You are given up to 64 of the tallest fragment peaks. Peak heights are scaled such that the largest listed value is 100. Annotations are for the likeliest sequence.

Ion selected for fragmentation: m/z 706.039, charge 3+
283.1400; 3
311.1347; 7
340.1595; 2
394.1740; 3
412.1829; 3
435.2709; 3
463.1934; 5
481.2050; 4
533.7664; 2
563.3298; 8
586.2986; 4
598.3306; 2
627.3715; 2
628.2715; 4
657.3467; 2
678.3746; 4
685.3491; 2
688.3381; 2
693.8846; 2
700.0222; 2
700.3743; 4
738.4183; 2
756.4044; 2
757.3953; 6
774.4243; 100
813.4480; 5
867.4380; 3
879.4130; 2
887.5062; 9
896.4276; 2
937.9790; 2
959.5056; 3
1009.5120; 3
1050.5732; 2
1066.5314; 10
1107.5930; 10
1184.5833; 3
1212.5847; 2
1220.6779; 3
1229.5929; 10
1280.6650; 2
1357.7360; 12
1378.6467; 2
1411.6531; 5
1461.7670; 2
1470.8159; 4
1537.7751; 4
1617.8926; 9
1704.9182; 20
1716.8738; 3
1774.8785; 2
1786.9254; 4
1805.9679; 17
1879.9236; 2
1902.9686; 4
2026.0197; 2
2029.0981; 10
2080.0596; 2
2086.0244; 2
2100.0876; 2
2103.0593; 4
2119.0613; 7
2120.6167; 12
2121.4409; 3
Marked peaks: y3 +LFR 435.2709 | y4 +Q 563.3298 | y6 +PN 774.4243 | y7 +L 887.5062 | y8 +Y 1050.5732 | y9 +G 1107.5930 | y10 +L 1220.6779 | y11 +H 1357.7360 | y12 +L 1470.8159 | y13 +F 1617.8926 | y14 +S 1704.9182 | y15 +T 1805.9679 | b3 +[Glu->pyro-Glu]-EAQ 311.1347 | b4 +T 412.1829 | b8 896.4276 | b9 +L 1009.5120 | b10 +G 1066.5314 | b10++ 533.7664 | b11 +Y 1229.5929 | y6-NH3 757.3953 | b4-H2O 394.1740 | b5-H2O 481.2050 | b6-H2O 628.2715 | a3 283.1400 | internal PNQ 340.1595
Match: [Glu->pyro-Glu]-EAQTSFLHLGYLPNQLFR, 65%
Precursor neutral mass: 2115.095 Da

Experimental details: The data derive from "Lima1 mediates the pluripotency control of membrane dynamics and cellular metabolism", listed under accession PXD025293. Sample organism: Mus musculus. The sample: treatment: proximity-dependent biotinylation of Lima1 interactors; extract: anti-biotin antibody enrichment of biotinylated peptides. enzyme=trypsin. These spectra were measured on timsTOF Pro. Fragment peaks have been charge-reduced to 1+ wherever their charge could be determined.